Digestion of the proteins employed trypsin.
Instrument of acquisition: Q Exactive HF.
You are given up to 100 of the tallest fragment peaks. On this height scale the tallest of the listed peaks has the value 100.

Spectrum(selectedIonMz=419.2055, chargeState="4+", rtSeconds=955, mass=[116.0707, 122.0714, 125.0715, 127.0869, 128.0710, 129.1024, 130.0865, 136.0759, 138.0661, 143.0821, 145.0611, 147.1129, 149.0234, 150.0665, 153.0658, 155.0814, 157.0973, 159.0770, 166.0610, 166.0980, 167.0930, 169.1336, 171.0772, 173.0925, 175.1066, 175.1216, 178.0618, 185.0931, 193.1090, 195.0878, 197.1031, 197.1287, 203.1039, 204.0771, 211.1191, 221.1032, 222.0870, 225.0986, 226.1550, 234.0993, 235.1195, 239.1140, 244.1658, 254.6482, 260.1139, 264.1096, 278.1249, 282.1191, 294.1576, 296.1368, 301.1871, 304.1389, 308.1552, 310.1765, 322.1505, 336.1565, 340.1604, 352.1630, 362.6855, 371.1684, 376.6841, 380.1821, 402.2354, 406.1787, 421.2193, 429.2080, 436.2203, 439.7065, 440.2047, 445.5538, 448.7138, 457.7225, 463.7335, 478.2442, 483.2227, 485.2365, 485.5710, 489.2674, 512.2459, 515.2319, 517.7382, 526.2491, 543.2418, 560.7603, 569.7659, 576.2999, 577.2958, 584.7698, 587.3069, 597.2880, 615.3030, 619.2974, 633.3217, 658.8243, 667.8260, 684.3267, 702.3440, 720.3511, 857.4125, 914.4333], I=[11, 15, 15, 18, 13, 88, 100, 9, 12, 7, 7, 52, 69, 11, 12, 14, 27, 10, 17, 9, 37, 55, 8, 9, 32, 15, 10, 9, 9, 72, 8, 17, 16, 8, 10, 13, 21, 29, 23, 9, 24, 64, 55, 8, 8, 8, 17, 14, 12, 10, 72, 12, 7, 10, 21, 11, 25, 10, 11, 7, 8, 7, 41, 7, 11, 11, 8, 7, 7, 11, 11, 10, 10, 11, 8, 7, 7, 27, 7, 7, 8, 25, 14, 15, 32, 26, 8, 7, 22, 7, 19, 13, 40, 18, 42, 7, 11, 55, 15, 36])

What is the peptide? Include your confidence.
TTHPVSHGHSGSSTGPK (confident, 99%)

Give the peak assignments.
127.0869 int. GP-CO, 129.1024 y1-H2O, 130.0865 y1-NH3, 145.0611 int. SG, 147.1129 y1, 155.0814 int. GP, 159.0770 int. TG, 167.0930 int. HG-CO, 169.1336 int. PV-CO, 175.1066 a2, 185.0931 b2-H2O, 193.1090 y4-NH3²⁺, 195.0878 int. HG, 197.1031 int. SH-CO, 197.1287 int. PV, 203.1039 b2, 211.1191 int. TH-CO, 221.1032 int. TH-H2O, 225.0986 int. SH, 226.1550 y2-H2O, 235.1195 int. HP, 239.1140 int. TH, 244.1658 y2, 264.1096 int. SHG-H2O, 282.1191 int. SHG, 301.1871 y3, 308.1552 y7-H2O²⁺, 322.1505 b3-H2O, 340.1604 b3, 352.1630 y8-NH3²⁺, 380.1821 y12³⁺, 402.2354 y4, 421.2193 int. HPVS, 429.2080 y9²⁺, 445.5538 y14³⁺, 448.7138 y10-H2O²⁺, 457.7225 y10²⁺, 478.2442 int. PVSHG, 489.2674 y5, 512.2459 b10-H2O²⁺, 517.7382 y11-NH3²⁺, 526.2491 y11²⁺, 560.7603 y12-H2O²⁺, 569.7659 y12²⁺, 576.2999 y6, 615.3030 int. PVSHGH, 619.2974 y13²⁺, 633.3217 y7, 658.8243 y14-H2O²⁺, 667.8260 y14²⁺, 702.3440 y8-H2O, 720.3511 y8, 857.4125 y9, 914.4333 y10

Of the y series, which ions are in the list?
y1, y2, y3, y4, y5, y6, y7, y8, y9, y10, y11, y12, y13 and y14.